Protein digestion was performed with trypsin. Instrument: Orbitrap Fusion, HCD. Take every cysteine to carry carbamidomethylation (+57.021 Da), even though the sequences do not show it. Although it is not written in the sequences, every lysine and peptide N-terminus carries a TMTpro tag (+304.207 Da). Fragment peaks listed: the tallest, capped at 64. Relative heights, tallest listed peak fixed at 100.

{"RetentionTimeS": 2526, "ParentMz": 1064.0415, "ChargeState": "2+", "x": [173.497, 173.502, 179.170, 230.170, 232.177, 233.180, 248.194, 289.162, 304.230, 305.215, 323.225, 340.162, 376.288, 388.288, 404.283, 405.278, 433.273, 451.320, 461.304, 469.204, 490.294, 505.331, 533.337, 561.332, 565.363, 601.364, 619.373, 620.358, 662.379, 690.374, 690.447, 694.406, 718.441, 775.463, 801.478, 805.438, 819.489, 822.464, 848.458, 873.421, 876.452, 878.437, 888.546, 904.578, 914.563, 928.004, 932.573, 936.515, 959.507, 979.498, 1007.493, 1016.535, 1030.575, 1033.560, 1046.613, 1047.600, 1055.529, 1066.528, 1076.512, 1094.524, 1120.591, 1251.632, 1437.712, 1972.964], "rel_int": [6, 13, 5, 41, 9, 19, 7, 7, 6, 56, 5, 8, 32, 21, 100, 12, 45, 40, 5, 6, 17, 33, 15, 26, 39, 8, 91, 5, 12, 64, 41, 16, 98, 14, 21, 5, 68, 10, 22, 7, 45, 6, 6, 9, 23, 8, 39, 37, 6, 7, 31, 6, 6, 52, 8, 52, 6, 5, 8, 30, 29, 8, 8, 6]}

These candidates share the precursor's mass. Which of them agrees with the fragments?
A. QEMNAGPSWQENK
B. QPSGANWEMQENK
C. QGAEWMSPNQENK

C, QGAEWMSPNQENK.

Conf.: 99%
Assigned peaks:
690.37: b4
305.22: cleaved tag
1033.56: y6
433.27: b1
876.45: b5
451.32: y1
565.36: y2
936.52: y5
1007.49: b6
1094.52: b7
1120.59: y7
561.33: b3
848.46: a5
490.29: b2
694.41: y3
533.34: a3
405.28: a1
662.38: a4
822.46: y4
1076.51: b7-H2O
340.16: internal PNQ
1251.63: y8
1437.71: y9
979.50: a6
1055.53: p-NH3(2+)
1016.54: y6-NH3
469.20: internal PNQE
1066.53: a7
805.44: y4-NH3